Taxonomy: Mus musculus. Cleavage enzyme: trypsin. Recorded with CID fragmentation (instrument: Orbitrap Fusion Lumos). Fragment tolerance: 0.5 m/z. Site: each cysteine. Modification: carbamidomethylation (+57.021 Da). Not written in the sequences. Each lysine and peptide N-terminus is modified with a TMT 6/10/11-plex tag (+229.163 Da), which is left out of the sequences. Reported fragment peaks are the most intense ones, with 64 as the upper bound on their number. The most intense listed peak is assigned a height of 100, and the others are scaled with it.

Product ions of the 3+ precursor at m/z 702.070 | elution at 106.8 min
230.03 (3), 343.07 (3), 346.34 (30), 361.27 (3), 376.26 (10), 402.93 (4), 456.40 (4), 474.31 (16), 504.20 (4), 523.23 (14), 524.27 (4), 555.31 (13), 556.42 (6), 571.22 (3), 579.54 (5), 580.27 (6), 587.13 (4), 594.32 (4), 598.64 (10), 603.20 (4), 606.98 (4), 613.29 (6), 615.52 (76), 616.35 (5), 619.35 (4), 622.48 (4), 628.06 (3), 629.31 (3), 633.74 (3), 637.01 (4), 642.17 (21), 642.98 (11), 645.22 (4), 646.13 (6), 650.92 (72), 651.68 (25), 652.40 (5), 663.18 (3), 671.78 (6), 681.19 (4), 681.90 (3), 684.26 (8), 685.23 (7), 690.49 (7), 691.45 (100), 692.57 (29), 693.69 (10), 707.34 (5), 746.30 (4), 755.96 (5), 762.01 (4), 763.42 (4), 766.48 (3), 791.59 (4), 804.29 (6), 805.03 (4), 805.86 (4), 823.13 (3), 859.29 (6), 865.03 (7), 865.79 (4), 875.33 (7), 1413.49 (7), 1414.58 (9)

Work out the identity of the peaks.
376.26: y_1 +K, 523.23: y_2 +F, 691.45: y_4 +PA, 346.34: y_4^2, 804.29: y_5 +L, 875.33: y_6 +A, 343.07: b_1 +L, 456.40: b_2 +L, 555.31: b_3 +V, 859.29: b_6 +GSC, 615.52: b_10^2, 650.92: b_11^2 +A, 707.34: b_12^2 +L, 755.96: b_13^2 +P, 791.59: b_14^2 +A, 865.03: b_15^2 +F, 642.17: b_11-18^2 or b_11-17^2, 524.27: y_2 isotope, 556.42: b_3 isotope, 692.57: y_4 isotope

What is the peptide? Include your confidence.
- LLVGSCGQNAALPAFK, probability 0.99